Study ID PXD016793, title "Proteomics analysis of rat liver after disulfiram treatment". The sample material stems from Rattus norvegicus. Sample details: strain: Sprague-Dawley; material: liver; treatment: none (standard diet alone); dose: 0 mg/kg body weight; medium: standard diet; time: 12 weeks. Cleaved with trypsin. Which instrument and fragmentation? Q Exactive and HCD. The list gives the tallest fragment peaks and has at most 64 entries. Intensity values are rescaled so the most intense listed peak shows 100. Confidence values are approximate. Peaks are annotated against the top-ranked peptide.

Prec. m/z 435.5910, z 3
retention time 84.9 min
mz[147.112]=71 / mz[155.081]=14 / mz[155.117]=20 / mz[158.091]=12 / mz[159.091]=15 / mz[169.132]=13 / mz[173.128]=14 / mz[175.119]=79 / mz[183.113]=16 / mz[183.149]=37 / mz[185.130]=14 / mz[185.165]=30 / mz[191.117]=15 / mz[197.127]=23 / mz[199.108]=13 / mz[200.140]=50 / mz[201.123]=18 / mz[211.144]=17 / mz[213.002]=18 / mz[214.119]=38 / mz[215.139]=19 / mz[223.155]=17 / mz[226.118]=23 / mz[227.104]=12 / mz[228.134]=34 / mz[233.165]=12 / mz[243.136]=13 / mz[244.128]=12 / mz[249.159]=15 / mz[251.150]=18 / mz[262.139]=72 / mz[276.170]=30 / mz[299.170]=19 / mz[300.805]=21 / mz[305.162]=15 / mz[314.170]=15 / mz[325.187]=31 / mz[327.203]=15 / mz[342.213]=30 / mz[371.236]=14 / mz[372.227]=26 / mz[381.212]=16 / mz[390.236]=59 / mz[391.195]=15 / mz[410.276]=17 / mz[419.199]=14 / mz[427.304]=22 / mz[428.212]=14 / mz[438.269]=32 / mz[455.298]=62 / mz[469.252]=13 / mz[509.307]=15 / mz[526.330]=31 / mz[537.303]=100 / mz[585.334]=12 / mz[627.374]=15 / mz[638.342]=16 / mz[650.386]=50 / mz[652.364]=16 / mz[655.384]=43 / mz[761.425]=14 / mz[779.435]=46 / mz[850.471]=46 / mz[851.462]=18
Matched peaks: 147.112 y1 +K, 262.139 y2 +D, 390.236 y3 +K, 537.303 y4 +F, 650.386 y5 +L, 779.435 y6 +E, 850.471 y7 +A, 342.213 b3 +KVN, 455.298 b4 +L, 526.330 b5 +A, 655.384 b6 +E, 244.128 y2-18, 372.227 y3-18, 761.425 y6-18, 381.212 y6-18^2+, 211.144 b2-17, 325.187 b3-17, 438.269 b4-17, 509.307 b5-17, 638.342 b6-17, 427.304 a4, 185.130 internal LA, 200.140 internal NL-28, 214.119 internal VN, 215.139 internal EL-28, 228.134 internal NL, 243.136 internal EL, 276.170 internal FK, 299.170 internal NLA, 314.170 internal LAE, 327.203 internal VNL, 391.195 internal FKD, 428.212 internal NLAE
Shortlist:
- KVNLAELFKDK (0.99)
Modified residues: none | Elemental formula: C60H101N15O17 | Calculated mass: 1303.7500 Da | Precursor mass error: +0.9 ppm | Protein match: Peroxiredoxin-5, mitochondrial (Prdx5, Q9R063) | Protein positions: 74-84 | Taxon: Rattus norvegicus | Observed mass: 1303.751 Da